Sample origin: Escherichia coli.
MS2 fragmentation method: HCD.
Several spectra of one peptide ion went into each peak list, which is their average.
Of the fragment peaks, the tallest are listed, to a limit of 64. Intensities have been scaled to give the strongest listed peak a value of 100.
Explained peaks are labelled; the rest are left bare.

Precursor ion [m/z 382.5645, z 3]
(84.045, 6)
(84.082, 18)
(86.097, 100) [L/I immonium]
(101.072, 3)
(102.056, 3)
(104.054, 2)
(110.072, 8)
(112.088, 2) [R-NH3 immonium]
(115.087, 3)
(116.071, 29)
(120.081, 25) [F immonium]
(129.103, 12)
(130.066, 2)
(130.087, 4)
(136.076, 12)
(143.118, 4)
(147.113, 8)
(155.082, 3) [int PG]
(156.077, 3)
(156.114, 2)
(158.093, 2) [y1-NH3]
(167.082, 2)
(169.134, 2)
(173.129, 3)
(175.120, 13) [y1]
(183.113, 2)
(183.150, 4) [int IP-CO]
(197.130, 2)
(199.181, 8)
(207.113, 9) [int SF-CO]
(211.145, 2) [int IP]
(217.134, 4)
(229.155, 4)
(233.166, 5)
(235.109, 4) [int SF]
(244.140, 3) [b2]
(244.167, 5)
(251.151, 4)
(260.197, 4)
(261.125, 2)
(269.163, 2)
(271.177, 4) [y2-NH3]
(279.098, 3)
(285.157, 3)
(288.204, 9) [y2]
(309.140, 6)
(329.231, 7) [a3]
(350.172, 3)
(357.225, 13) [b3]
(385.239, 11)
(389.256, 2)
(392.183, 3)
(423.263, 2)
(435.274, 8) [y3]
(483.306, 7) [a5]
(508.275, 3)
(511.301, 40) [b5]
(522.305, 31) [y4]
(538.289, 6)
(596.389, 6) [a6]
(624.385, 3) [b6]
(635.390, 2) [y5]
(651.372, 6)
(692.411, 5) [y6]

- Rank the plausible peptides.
  #1 RSIPGISFIR | 0.99

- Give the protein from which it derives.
  Ferrochelatase (hemH, P23871), residues 151 to 160.

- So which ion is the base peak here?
  m/z 86.097 corresponds to L/I immonium, i.e. the immonium ion of leucine or isoleucine.

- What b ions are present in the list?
  b2, b3, b5 and b6.

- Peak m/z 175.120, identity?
  The peak at m/z 175.120 comes from y1, that is, the last residue (R), charge 1+.